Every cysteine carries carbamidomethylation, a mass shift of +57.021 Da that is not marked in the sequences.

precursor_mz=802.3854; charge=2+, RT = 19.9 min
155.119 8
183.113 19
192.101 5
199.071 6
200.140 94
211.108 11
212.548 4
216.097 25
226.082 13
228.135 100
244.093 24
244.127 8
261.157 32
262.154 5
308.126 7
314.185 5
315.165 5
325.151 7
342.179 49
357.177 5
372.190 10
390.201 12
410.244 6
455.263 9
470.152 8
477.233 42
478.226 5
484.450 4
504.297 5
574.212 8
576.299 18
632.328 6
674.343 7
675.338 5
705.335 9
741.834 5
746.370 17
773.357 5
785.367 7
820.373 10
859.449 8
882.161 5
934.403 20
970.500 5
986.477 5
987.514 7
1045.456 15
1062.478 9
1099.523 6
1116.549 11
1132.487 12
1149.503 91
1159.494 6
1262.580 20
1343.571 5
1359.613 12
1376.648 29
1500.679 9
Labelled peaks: 261.16 [y2+], 390.20 [y3+], 477.23 [y4+], 576.30 [y5+], 705.34 [y6+], 820.37 [y7+], 934.40 [y8+], 1062.48 [y9+], 1149.50 [y10+], 1262.58 [y11+], 1376.65 [y12+], 228.14 [b2+], 342.18 [b3+], 455.26 [b4+], 244.13 [y2-NH3+], 372.19 [y3-H2O+], 1045.46 [y9-NH3+], 1132.49 [y10-NH3+], 1359.61 [y12-NH3+], 211.11 [b2-NH3+], 325.15 [b3-NH3+], 200.14 [a2+], 314.19 [a3+], 216.10 [int SQ], 226.08 [int EN-H2O], 244.09 [int EN], 315.17 [int NIS]
Matches:
1. NLNISQNDEVSENK (prob. 99%)
Modifications: none
Chemical formula: C64H106N20O28
Theoretical neutral mass: 1602.7485 Da
Mass error: +4.8 ppm
Share of listed intensity explained: 76%
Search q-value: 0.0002
Precursor neutral mass: 1602.756 Da

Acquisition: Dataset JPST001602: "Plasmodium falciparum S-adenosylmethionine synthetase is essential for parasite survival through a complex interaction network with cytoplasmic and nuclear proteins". Proteins were cut into peptides with trypsin. Fragmentation was done with HCD.